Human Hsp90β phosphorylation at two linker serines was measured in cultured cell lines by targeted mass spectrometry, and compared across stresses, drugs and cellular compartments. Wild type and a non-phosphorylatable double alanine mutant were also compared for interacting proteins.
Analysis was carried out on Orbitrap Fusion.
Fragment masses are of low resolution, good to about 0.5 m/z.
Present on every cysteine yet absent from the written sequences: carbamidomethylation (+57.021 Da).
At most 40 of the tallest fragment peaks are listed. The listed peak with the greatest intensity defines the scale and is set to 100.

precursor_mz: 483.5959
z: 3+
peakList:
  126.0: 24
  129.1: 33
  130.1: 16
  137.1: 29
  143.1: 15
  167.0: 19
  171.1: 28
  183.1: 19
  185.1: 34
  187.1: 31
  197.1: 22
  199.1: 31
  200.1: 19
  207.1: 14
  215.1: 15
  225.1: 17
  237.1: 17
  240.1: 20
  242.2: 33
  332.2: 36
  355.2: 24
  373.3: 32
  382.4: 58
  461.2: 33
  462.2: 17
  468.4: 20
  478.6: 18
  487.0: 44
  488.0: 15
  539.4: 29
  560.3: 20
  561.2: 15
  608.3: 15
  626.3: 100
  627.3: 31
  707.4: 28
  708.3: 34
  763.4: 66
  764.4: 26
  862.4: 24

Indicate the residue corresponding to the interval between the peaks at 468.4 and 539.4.
The gap comes to 71.0. The residue that fits is alanine (A), residue mass 71.0.

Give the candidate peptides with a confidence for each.
ESELQVHSALLGR[Label:13C(6)15N(4)]
Confidence: confident, 99%

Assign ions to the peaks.
y(1)-H2O at 167.0 | y(1) at 185.1 | y(2)-NH3 at 225.1 | y(2) at 242.2 | y(3) at 355.2 | y(7)^2+ at 382.4 | y(4) at 468.4 | y(5) at 539.4 | y(6) at 626.3 | y(6) isotope at 627.3 | y(7) at 763.4 | y(7) isotope at 764.4 | y(8) at 862.4

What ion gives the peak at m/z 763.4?
For m/z 763.4, the assignment is y(7): the last 7 residues (HSALLGR), charge 1+.

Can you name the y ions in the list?
y1, y2, y3, y4, y5, y6, y7 and y8.